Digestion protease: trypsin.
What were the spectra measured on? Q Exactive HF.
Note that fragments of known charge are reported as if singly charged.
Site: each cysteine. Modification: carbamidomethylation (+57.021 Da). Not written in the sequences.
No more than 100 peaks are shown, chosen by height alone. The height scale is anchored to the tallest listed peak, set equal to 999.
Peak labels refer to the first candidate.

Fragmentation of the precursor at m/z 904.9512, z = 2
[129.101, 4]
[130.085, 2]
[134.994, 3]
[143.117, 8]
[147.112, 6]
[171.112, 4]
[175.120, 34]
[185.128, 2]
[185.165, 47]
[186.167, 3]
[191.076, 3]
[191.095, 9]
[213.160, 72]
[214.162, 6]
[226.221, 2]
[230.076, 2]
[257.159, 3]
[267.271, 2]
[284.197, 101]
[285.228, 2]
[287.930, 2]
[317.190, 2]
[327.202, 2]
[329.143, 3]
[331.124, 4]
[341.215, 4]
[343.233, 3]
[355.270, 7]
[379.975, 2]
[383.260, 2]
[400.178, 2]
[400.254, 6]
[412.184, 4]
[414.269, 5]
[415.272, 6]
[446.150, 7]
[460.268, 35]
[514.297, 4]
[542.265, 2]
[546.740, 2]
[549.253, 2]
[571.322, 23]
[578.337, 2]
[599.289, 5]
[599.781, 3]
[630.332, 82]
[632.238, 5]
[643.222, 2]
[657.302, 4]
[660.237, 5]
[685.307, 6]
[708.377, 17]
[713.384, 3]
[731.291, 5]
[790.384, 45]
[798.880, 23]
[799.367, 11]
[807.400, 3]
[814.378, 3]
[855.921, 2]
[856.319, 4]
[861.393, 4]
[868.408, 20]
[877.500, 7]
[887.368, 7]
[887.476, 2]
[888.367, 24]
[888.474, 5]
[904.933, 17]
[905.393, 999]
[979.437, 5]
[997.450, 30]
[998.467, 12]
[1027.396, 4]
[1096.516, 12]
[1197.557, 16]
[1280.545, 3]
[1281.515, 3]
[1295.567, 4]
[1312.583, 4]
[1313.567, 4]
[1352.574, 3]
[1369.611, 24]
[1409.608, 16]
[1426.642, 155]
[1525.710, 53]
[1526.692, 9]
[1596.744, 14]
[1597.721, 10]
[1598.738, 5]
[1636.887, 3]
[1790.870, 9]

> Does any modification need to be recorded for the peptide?
No.

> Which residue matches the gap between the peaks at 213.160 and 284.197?
Observed 71.037, residue mass 71.037, matched to alanine (A).

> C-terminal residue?
Lysine [K].

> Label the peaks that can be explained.
y_1 +K at 147.112, y_3 +PV at 343.233, y_4 +G at 400.254, y_5 +N at 514.297, y_6 +G at 571.322, y_7 +H at 708.377, y_8 +C at 868.408, y_9 +E at 997.450, y_10 +V at 1096.516, y_11 +T at 1197.557, y_11++ at 599.289, y_12 +D at 1312.583, y_13 +G at 1369.611, y_13++ at 685.307, y_14 +G at 1426.642, y_15 +V at 1525.710, y_16 +A at 1596.744, y_16++ at 798.880, b_2 +VI at 213.160, b_3 +A at 284.197, b_4 +V at 383.260, b_8 at 713.384, y_1-H2O at 129.101, y_1-NH3 at 130.085, y_9-H2O at 979.437, y_12-NH3 at 1295.567, y_13-NH3 at 1352.574, y_14-NH3 at 1409.608, a_2 at 185.165, a_4 at 355.270, int(AV-CO) at 143.117, int(AV) at 171.112, int(IA) at 185.128, int(GGD) at 230.076, int(VGGD) at 329.143, int(GGDT) at 331.124, int(IAVG) at 341.215, a_2 13C at 186.167, b_2 13C at 214.162

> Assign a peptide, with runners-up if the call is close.
* VIAVGGDTVECHGNGPVK (99%)